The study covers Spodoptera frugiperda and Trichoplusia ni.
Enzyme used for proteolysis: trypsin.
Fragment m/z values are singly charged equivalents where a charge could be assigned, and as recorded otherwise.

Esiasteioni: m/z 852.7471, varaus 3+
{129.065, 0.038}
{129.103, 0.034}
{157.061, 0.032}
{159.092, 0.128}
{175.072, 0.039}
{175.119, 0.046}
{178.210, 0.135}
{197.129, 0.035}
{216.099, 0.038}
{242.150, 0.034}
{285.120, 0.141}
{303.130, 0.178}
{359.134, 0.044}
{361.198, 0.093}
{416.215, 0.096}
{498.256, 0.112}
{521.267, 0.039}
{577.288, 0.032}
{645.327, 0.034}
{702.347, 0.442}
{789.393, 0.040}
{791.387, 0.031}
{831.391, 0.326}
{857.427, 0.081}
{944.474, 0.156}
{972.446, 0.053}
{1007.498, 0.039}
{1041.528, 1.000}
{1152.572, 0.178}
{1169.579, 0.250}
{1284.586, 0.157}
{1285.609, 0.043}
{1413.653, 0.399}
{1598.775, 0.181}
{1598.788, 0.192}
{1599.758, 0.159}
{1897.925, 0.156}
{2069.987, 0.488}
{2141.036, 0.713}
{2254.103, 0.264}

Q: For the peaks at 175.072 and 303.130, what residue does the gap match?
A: gap=128.058; residue=glutamine (Q); residue mass=128.059

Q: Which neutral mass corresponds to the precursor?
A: 2555.219 Da, from (m/z − 1.00728) × 3.

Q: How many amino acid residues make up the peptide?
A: Length: 22 residues.

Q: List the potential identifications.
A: SSQLAGDWLGKEDQPLEGFHWR [0.99]

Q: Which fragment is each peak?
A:
1041.528: y8
2141.036: y18
2069.987: y17
702.347: y5
1413.653: y11
831.391: y6
2254.103: y19
1169.579: y9
1598.775: y13
303.130: b3
944.474: y7
1897.925: y15
285.120: b3-H2O
159.092: W immonium
498.256: y3
416.215: b4
361.198: y2
175.119: y1
359.134: internal GDW
175.072: b2
521.267: y8²⁺
129.065: internal AG
216.099: internal SQ
242.150: internal QL
645.327: y4
157.061: b2-H2O

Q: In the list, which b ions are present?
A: b2, b3 and b4.

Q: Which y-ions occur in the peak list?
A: y1, y2, y3, y4, y5, y6, y7, y8, y9, y11, y13, y15, y17, y18 and y19.

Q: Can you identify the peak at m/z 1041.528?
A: The ion observed at m/z 1041.528 is y8. It represents the last 8 residues (PLEGFHWR), charge 1+.

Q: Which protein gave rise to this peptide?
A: Atlastin-like isoform X1 (LOC113501762, A0A7E5WDP5, Trichoplusia ni), residues 76 to 97.